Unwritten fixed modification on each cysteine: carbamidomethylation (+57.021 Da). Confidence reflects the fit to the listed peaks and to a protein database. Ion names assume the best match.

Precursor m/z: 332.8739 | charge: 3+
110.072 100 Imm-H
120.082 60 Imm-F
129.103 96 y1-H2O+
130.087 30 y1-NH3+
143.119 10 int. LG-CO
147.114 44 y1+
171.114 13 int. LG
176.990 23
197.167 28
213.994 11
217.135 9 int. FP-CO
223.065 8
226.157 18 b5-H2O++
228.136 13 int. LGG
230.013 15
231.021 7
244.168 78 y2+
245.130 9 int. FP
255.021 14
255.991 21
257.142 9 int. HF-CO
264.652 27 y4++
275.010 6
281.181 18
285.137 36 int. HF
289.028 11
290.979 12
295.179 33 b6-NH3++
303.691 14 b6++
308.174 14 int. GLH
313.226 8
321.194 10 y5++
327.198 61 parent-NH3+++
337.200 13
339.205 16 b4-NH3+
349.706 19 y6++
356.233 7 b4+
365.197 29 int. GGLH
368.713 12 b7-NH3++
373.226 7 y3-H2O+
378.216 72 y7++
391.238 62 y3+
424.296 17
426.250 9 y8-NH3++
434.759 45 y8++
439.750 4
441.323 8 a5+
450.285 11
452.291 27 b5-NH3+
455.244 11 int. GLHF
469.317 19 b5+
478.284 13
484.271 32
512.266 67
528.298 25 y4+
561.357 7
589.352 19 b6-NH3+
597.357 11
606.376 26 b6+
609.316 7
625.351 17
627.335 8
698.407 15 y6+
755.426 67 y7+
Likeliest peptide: KLGGLHFPK (99%)
Modified residues: none; Chemical formula: C48H77N13O10; Share of listed intensity explained: 75%; Bonds covered: 8 of 8; From protein: THO complex subunit 5 (THOC5, Q13769); Observed mass: 995.600 Da

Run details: The sample material stems from Homo sapiens. Which fragmentation method? HCD.